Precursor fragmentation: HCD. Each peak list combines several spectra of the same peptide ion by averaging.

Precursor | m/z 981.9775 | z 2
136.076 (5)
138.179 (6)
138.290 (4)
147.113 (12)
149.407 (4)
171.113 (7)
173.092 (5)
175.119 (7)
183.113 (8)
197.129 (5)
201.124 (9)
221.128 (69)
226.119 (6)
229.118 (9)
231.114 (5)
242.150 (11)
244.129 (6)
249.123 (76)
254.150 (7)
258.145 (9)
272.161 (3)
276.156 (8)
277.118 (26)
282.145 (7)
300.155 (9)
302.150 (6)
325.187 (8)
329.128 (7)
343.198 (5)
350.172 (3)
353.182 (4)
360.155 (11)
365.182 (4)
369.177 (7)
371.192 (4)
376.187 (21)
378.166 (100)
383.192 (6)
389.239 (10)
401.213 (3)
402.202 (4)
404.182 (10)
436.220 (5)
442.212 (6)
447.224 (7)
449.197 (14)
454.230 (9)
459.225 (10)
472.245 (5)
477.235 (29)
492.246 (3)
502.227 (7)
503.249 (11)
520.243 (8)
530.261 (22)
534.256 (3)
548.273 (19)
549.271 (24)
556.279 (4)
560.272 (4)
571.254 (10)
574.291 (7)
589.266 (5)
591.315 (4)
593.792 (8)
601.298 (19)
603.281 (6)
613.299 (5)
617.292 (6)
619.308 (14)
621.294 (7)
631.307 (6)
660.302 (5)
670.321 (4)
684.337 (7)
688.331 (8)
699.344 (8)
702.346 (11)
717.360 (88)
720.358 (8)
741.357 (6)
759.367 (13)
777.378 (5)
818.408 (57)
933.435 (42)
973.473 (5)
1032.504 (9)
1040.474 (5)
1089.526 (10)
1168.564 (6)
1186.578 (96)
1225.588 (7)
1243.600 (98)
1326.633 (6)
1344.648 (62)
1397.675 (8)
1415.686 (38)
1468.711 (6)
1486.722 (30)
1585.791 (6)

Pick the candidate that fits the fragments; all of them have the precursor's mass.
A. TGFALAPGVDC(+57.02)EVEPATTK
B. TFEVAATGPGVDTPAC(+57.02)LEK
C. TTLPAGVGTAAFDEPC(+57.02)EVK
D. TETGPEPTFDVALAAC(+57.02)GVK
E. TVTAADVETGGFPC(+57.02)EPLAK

Option B.

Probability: 99%
Annotated peaks: {"378.166": "b3", "1243.600": "y12", "1186.578": "y11", "717.360": "y6", "249.123": "b2", "221.128": "a2", "1344.648": "y13", "818.408": "y7", "933.435": "y8", "1415.686": "y14", "1486.722": "y15", "477.235": "b4", "277.118": "int(FE)", "549.271": "y4", "530.261": "b5-H2O", "376.187": "int(FEV)", "548.273": "b5", "601.298": "b6-H2O", "619.308": "b6", "759.367": "b8-H2O", "147.113": "y1", "702.346": "b7-H2O", "242.150": "int(VAA)", "360.155": "b3-H2O", "459.225": "b4-H2O", "389.239": "y3", "1089.526": "y10", "571.254": "int(PAC(+57.02)LE)", "229.118": "int(EV)", "201.124": "int(EV-CO)", "300.155": "int(EVA)", "258.145": "y2-H2O", "1032.504": "y9", "276.156": "y2", "1397.675": "y14-H2O", "720.358": "b7", "593.792": "y11²⁺", "699.344": "y6-H2O", "447.224": "int(FEVA)", "282.145": "int(EVA-H2O)", "1225.588": "y12-H2O", "171.113": "int(VA)", "369.177": "int(PGVD)", "254.150": "int(PGV)", "329.128": "int(PAC(+57.02))", "603.281": "y5-NH3", "442.212": "int(PAC(+57.02)L)", "226.119": "int(AAT-H2O)", "1468.711": "y15-H2O", "244.129": "int(AAT)", "1326.633": "y13-H2O", "1168.564": "y11-H2O", "1585.791": "y16", "231.114": "b2-H2O", "777.378": "b8", "973.473": "prec-NH3²⁺", "343.198": "int(VAAT)", "173.092": "int(AT)", "613.299": "y12-H2O²⁺", "371.192": "int(EVAA)", "591.315": "a6", "350.172": "a3"}